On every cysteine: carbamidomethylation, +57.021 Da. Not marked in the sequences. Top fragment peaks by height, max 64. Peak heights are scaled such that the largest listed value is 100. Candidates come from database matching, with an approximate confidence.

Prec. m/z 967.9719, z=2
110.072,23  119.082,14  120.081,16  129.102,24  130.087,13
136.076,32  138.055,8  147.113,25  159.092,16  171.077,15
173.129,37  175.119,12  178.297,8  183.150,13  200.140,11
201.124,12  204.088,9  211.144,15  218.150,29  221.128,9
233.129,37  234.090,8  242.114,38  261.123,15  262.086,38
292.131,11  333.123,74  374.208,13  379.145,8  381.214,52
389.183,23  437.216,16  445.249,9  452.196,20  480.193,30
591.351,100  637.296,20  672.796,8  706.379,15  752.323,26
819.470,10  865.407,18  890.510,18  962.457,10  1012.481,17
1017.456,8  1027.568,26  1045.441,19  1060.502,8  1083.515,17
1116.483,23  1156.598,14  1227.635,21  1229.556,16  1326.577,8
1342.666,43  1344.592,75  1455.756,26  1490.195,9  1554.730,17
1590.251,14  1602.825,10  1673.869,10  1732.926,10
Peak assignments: 147.113 is y1 | 218.150 is y2 | 381.214 is y3 | 591.351 is y5 | 706.379 is y6 | 819.470 is y7 | 890.510 is y8 | 1027.568 is y9 | 1156.598 is y10 | 1227.635 is y11 | 1342.666 is y12 | 1455.756 is y13 | 1602.825 is y14 | 1673.869 is y15 | 262.086 is b2 | 333.123 is b3 | 480.193 is b4 | 1045.441 is b9 | 1116.483 is b10 | 1229.556 is b11 | 1344.592 is b12 | 672.796 is b12^2+ | 1554.730 is b14 | 129.102 is y1-18 | 130.087 is y1-17 | 200.140 is y2-18 | 201.124 is y2-17 | 1326.577 is b12-18 | 234.090 is a2 | 452.196 is a4 | 183.150 is internal PI-28 | 211.144 is internal PI | 374.208 is internal PIY | 379.145 is internal CAF | 437.216 is internal HALD | 445.249 is internal PIYA | 110.072 is imm. H | 120.081 is imm. F | 136.076 is imm. Y
Suggested sequence: TCAFIDAEHALDPIYAK 99%
Modified residues: only the fixed ones
Monoisotopic mass: 1933.9244 Da
Mass error: +2.5 ppm
Matched intensity: 70%
Bond coverage: 14 of 16
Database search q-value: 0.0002
Neutral mass: 1933.929 Da
Stretches of unproven order: T1-C2, P13-I14

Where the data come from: Enzymatic digestion was performed using trypsin. The instrument in this experiment was Orbitrap Fusion Lumos; ions were fragmented by HCD.